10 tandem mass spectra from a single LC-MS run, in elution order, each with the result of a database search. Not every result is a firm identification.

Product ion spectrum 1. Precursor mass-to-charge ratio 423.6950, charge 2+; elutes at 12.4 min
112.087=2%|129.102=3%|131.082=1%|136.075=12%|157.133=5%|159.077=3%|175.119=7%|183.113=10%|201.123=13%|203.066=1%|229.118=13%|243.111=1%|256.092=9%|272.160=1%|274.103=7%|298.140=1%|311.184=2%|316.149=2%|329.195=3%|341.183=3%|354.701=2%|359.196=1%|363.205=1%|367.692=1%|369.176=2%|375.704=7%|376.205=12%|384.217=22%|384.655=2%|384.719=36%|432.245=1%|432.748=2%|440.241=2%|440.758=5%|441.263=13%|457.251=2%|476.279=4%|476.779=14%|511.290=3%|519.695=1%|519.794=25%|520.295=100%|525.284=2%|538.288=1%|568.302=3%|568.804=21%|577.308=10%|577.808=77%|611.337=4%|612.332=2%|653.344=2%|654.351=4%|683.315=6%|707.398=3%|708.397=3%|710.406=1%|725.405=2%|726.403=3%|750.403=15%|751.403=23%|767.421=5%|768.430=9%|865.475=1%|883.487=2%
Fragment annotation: 683.315 = y6; 129.102 = y1-H2O; 136.075 = imm. Y
ID: YGGQYMK, probability 0.60 or something else, probability 0.40

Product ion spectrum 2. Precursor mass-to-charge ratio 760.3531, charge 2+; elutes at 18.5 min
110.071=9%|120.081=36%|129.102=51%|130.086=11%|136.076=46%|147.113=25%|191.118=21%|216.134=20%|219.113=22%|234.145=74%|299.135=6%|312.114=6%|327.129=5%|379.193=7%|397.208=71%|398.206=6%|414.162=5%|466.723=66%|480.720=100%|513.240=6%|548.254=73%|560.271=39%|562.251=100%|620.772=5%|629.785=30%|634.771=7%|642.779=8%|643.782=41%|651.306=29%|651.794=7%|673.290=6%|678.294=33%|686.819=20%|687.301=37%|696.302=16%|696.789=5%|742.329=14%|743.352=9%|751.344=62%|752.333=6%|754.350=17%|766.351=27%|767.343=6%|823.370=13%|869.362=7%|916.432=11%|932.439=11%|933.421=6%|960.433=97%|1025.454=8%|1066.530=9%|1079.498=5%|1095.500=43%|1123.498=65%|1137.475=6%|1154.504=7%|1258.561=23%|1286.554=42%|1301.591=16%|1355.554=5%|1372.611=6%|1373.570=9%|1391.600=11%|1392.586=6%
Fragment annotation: 147.113 = y1; 234.145 = y2; 397.208 = y3; 560.271 = y4; 754.350 = y6; 513.240 = y8(2+); 1301.591 = y10; 651.306 = y10(2+); 1372.611 = y11; 686.819 = y11(2+); 219.113 = b2; 766.351 = b6; 823.370 = b7; 960.433 = b8; 480.720 = b8(2+); 1123.498 = b9; 562.251 = b9(2+); 1286.554 = b10; 643.782 = b10(2+); 687.301 = b11(2+); 129.102 = y1-H2O; 130.086 = y1-NH3; 216.134 = y2-H2O; 379.193 = y3-H2O; 642.779 = y10-NH3(2+); 634.771 = b10-H2O(2+); 678.294 = b11-H2O(2+); 191.118 = a2; 932.439 = a8; 1095.500 = a9; 1258.561 = a10; 751.344 = prec-H2O(2+); 110.071 = imm. H; 120.081 = imm. F; 136.076 = imm. Y
ID: FAFERDGHYYSK, probability 0.99
Precursor error: +1.6 ppm
Bond coverage: 9 of 11
Protein match: Uncharacterized protein (Amuc_0464, B2UNJ0)

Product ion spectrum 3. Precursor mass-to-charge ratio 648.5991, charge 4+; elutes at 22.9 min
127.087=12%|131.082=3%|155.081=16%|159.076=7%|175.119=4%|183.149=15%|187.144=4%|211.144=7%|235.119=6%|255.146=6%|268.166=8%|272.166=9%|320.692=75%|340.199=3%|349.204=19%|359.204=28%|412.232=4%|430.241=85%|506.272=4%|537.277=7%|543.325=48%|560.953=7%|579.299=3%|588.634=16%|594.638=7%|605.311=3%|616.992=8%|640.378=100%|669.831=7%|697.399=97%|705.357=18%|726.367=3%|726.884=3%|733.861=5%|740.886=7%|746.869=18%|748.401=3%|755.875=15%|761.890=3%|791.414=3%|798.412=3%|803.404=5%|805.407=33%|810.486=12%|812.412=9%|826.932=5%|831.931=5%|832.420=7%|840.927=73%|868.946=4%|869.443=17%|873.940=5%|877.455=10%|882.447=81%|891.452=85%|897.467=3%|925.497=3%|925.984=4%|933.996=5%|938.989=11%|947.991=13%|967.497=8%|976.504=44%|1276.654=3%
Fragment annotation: 175.119 = y1; 359.204 = y3; 430.241 = y4; 543.325 = y5; 272.166 = y5(2+); 640.378 = y6; 320.692 = y6(2+); 697.399 = y7; 349.204 = y7(2+); 810.486 = y8; 159.076 = b2; 506.272 = b5; 740.886 = b13(2+); 805.407 = b14(2+); 537.277 = b14(3+); 840.927 = b15(2+); 560.953 = b15(3+); 891.452 = b16(2+); 594.638 = b16(3+); 947.991 = b17(2+); 976.504 = b18(2+); 255.146 = y2-NH3; 412.232 = y4-H2O; 340.199 = y7-H2O(2+); 882.447 = b16-H2O(2+); 938.989 = b17-H2O(2+); 967.497 = b18-H2O(2+); 131.082 = a2; 127.087 = int(GP-CO); 155.081 = int(GP); 183.149 = int(LP-CO); 211.144 = int(LP); 235.119 = int(PH); 268.166 = int(LGP)
ID: SALPHNKTQRFEAEATLGPLASPR, probability 0.99
Precursor error: +2.2 ppm
Bond coverage: 12 of 23

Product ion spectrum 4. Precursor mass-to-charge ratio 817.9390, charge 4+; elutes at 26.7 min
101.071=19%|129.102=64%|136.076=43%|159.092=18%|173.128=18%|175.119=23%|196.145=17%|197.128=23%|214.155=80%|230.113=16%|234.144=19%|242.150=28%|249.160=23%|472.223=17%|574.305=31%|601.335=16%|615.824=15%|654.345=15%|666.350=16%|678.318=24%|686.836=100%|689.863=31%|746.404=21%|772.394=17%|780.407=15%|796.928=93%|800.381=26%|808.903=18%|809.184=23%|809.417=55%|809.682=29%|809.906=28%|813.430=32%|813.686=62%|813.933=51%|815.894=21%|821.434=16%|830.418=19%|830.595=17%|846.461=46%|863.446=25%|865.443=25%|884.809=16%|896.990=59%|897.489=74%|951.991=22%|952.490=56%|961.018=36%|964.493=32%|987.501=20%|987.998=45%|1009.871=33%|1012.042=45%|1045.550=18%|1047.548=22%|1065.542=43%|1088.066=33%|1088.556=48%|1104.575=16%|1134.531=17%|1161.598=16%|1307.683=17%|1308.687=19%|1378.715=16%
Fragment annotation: 234.144 = y2; 863.446 = y8; 964.493 = y9; 1065.542 = y10; 1307.683 = y12; 654.345 = y12(2+); 1378.715 = y13; 689.863 = y13(2+); 746.404 = y14(2+); 796.928 = y15(2+); 846.461 = y16(2+); 896.990 = y17(2+); 961.018 = y18(2+); 1161.598 = y22(2+); 1009.871 = y28(3+); 242.150 = b2; 129.102 = y1-H2O; 601.335 = b5-H2O; 1045.550 = b9-NH3; 615.824 = b11-NH3(2+); 666.350 = b12-NH3(2+); 780.407 = b14-H2O(2+); 101.071 = a1; 214.155 = a2; 813.430 = prec-H2O(4+); 813.686 = prec-NH3(4+); 230.113 = int(TQ); 136.076 = imm. Y; 813.933 = prec-NH3(4+) 13C; 897.489 = y17(2+) 13C; 1308.687 = y12 13C
ID: QIYTLKTVDNATQTVTIANKTTGEQTTLSK, probability 0.90
Precursor error: +2.2 ppm
Bond coverage: 13 of 29
Protein match: Uncharacterized protein (Amuc_1099, B2UR40)

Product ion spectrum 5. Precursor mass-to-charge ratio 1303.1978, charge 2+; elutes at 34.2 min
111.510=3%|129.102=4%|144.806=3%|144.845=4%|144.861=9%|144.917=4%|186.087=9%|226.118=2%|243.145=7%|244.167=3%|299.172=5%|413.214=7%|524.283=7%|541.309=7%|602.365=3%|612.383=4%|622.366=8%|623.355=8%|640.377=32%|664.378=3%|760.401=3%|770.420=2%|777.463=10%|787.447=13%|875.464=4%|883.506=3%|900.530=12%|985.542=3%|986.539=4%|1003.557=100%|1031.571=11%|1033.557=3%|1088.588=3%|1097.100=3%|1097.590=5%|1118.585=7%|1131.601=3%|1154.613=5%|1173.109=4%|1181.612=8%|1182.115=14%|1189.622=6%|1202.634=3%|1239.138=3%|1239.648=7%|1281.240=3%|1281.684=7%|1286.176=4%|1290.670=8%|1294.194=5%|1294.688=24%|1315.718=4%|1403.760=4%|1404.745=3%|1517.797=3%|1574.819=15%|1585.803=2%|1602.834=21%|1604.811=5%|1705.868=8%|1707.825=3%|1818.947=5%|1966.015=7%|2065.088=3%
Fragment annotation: 244.167 = y2; 664.378 = y5; 777.463 = y6; 1003.557 = y8; 1118.585 = y9; 1189.622 = y10; 1290.670 = y11; 1403.760 = y12; 1517.797 = y13; 1574.819 = y14; 1705.868 = y15; 1818.947 = y16; 1966.015 = y17; 2065.088 = y18; 1097.100 = y19(2+); 186.087 = b2; 299.172 = b3; 413.214 = b4; 541.309 = b5; 640.377 = b6; 787.447 = b7; 900.530 = b8; 1031.571 = b9; 1088.588 = b10; 1202.634 = b11; 1315.718 = b12; 1602.834 = b15; 1181.612 = b21(2+); 129.102 = y1-H2O; 985.542 = y8-H2O; 986.539 = y8-NH3; 524.283 = b5-NH3; 622.366 = b6-H2O; 623.355 = b6-NH3; 770.420 = b7-NH3; 883.506 = b8-NH3; 1585.803 = b15-NH3; 1173.109 = b21-NH3(2+); 612.383 = a6; 1294.194 = prec-H2O(2+); 1294.688 = prec-NH3(2+); 243.145 = int(NK); 760.401 = int(PELRYT); 1182.115 = b21(2+) 13C
ID: ANLNKVFLMGNLTADPELRYTPK, probability 0.99
Precursor error: +2.9 ppm
Bond coverage: 17 of 22
Protein match: Single-stranded DNA-binding protein (Amuc_1863, B2UN66)

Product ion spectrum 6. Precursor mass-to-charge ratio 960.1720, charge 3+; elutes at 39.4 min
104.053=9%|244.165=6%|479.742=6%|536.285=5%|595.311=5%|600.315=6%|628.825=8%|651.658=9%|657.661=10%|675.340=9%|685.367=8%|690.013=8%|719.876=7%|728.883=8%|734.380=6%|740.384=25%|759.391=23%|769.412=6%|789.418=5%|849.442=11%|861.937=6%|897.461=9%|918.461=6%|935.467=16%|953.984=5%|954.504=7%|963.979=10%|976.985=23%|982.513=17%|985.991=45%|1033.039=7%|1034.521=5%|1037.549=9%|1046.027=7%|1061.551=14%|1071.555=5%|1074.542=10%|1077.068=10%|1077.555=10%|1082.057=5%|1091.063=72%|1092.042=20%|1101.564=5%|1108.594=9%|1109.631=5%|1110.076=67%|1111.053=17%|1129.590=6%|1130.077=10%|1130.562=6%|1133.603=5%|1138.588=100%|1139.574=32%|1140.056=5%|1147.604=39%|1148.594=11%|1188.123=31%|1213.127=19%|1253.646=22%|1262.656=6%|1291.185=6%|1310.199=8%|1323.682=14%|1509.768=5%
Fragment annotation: 244.165 = y2; 595.311 = y5; 1037.549 = y9; 1108.594 = y10; 1323.682 = y12; 1509.768 = y14; 479.742 = b8(2+); 1071.555 = b9; 536.285 = b9(2+); 600.315 = b10(2+); 628.825 = b11(2+); 685.367 = b12(2+); 728.883 = b13(2+); 719.876 = b13-H2O(2+); 769.412 = b14-H2O(2+); 1077.555 = b20-NH3(2+); 1133.603 = b21-H2O(2+); 954.504 = prec-NH3(3+); 104.053 = imm. M
ID: KMRDVAQEIQGLSVSQATDILSYTPK, probability 0.90
Precursor error: +1.2 ppm
Bond coverage: 11 of 25
Protein match: Large ribosomal subunit protein uL22 (rplV, B2UMT4)

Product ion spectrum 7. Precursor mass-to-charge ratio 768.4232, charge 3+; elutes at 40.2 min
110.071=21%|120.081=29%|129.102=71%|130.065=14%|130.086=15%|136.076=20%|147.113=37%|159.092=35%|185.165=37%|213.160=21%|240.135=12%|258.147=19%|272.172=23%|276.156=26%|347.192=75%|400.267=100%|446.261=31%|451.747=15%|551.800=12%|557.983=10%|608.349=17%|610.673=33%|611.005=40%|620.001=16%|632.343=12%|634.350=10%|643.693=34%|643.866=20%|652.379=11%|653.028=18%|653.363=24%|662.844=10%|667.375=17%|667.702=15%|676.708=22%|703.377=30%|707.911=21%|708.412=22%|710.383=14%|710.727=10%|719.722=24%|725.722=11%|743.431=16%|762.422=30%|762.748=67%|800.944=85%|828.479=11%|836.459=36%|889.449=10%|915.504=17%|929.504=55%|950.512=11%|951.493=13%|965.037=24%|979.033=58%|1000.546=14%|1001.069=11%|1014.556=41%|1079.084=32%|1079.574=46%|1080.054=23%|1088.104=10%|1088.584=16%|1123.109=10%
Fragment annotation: 147.113 = y1; 276.156 = y2; 347.192 = y3; 446.261 = y4; 632.343 = y5; 703.377 = y6; 889.449 = y8; 1088.584 = y10; 451.747 = b7(2+); 551.800 = b9(2+); 608.349 = b10(2+); 643.866 = b11(2+); 707.911 = b12(2+); 743.431 = b13(2+); 800.944 = b14(2+); 836.459 = b15(2+); 929.504 = b16(2+); 979.033 = b17(2+); 1014.556 = b18(2+); 1079.084 = b19(2+); 129.102 = y1-H2O; 130.086 = y1-NH3; 258.147 = y2-H2O; 762.422 = prec-H2O(3+); 762.748 = prec-NH3(3+); 120.081 = imm. F; 159.092 = imm. W; 708.412 = b12(2+) 13C
ID: RLAERFESLLAKADAWVAEK, probability 0.99
Precursor error: +1.9 ppm
Bond coverage: 12 of 19
Protein match: Methylmalonyl-CoA mutase (Amuc_1984, B2UNS9)

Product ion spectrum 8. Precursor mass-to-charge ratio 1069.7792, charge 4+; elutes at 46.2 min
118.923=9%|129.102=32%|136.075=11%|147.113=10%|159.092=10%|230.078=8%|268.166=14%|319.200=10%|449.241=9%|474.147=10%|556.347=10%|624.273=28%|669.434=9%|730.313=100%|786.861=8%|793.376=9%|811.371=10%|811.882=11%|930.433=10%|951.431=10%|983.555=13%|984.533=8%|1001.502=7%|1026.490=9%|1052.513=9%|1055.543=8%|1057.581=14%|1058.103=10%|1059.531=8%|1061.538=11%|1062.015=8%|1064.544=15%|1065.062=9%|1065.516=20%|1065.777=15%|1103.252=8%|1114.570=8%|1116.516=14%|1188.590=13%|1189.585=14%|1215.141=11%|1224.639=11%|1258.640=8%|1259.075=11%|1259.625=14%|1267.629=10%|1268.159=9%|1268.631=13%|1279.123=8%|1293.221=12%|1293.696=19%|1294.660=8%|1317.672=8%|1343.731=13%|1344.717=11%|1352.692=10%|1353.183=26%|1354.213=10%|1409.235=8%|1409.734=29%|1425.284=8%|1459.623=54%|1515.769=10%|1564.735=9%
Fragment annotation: 147.113 = y1; 319.200 = y3; 793.376 = y7; 930.433 = y8; 1116.516 = y10; 624.273 = y11(2+); 1459.623 = y13; 730.313 = y13(2+); 786.861 = y14(2+); 1064.544 = y20(2+); 449.241 = b4; 1564.735 = b14; 811.371 = b15(2+); 1188.590 = b22(2+); 1267.629 = b24(2+); 1352.692 = b26(2+); 1409.235 = b27(2+); 129.102 = y1-H2O; 268.166 = b3-H2O; 1258.640 = b24-H2O(2+); 1065.516 = prec-NH3(4+); 136.075 = imm. Y; 1353.183 = b26(2+) 13C
ID: ATLYFPAREEDEAAGVEEAVKVASVAIPDMGEHDVMETAK, probability 0.90
Precursor error: +12.3 ppm
Bond coverage: 14 of 39
Protein match: DNA topoisomerase (Amuc_0898, B2UQJ6)

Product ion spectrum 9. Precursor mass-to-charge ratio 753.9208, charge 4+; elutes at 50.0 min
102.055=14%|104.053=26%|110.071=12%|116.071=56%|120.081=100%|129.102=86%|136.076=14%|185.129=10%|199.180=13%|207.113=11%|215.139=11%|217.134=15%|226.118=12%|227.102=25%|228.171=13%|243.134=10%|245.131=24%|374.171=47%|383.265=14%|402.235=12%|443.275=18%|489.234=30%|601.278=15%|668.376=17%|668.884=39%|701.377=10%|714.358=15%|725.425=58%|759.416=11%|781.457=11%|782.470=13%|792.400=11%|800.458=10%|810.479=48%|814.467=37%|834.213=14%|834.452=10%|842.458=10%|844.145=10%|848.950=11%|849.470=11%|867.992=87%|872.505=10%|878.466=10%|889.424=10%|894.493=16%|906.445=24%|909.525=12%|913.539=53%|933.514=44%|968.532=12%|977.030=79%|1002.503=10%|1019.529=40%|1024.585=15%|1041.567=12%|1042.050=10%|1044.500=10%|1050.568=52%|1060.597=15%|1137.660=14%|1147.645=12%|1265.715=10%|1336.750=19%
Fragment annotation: 668.376 = y6; 781.457 = y7; 1024.585 = y9; 1137.660 = y10; 1265.715 = y11; 1336.750 = y12; 668.884 = y12(2+); 725.425 = y13(2+); 810.479 = y15(2+); 867.992 = y16(2+); 933.514 = y17(2+); 977.030 = y18(2+); 1050.568 = y19(2+); 228.171 = b2; 814.467 = b8; 913.539 = b9; 1060.597 = b10; 1147.645 = b11; 129.102 = y1-H2O; 1041.567 = y19-H2O(2+); 1042.050 = y19-NH3(2+); 185.129 = int(IA); 215.139 = int(EL-CO); 243.134 = int(EL); 102.055 = imm. E; 104.053 = imm. M; 110.071 = imm. H; 120.081 = imm. F
ID: VKLISTDGVFSMDGIIAQLDKIHELAAK, probability 0.99
Precursor error: +5.8 ppm
Bond coverage: 14 of 27
Protein match: 2-amino-3-ketobutyrate coenzyme A ligase (kbl, B2ULD3)
Probably co-isolated: MLAYEALNIPFEP, charge 2, m/z 754.38; its peaks: 116.071 = y1; 245.131 = b2; 489.234 = y4; 792.400 = b7; 906.445 = b8; 1019.529 = b9

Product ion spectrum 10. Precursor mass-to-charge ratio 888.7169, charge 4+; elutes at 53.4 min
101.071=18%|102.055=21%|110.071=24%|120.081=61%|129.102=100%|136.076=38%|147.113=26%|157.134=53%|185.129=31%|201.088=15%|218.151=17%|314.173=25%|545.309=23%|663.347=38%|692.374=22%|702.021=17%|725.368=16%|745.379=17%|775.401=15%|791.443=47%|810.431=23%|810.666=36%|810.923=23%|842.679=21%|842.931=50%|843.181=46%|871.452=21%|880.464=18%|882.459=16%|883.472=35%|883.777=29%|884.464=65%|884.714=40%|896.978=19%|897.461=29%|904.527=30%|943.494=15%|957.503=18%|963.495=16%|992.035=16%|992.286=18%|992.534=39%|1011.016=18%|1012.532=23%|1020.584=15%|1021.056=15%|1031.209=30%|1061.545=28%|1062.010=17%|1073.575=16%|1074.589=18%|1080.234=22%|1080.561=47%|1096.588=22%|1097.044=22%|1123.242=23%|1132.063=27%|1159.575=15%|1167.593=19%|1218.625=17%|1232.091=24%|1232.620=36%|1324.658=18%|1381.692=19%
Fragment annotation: 147.113 = y1; 218.151 = y2; 663.347 = y6; 791.443 = y7; 904.527 = y8; 545.309 = y10(2+); 880.464 = y17(2+); 882.459 = y25(3+); 1031.209 = y29(3+); 1080.234 = y30(3+); 1123.242 = y31(3+); 842.679 = y31(4+); 185.129 = b2; 314.173 = b3; 1132.063 = b21(2+); 1167.593 = b22(2+); 1324.658 = b25(2+); 129.102 = y1-H2O; 157.134 = a2; 884.464 = prec-NH3(4+); 102.055 = imm. E; 120.081 = imm. F; 842.931 = y31(4+) 13C; 843.181 = y31(4+) 13C2; 884.714 = prec-NH3(4+) 13C; 1080.561 = y30(3+) 13C
ID: AIEFGFNKEELAEARSNITAAAENAIKSWATAK, probability 0.90
Precursor error: +9.3 ppm
Bond coverage: 13 of 32
Protein match: Peptidase M16 domain protein (Amuc_0576, B2UPD6)

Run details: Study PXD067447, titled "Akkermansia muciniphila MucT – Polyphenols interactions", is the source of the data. Sample species: Akkermansia muciniphila ATCC BAA-835. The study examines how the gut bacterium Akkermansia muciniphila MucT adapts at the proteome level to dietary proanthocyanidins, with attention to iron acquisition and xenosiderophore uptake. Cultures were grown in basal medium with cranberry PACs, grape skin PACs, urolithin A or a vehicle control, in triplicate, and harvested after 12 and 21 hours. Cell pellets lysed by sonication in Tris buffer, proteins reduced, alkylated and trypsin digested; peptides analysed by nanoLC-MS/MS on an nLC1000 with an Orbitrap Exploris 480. Sample details: strain: MucT (ATCC BAA-835); material: cells; medium: basal medium; treatment: vehicle control; time: 21 h. Digestion enzyme: trypsin. Instrument: Orbitrap Exploris 480 (fragmentation by HCD).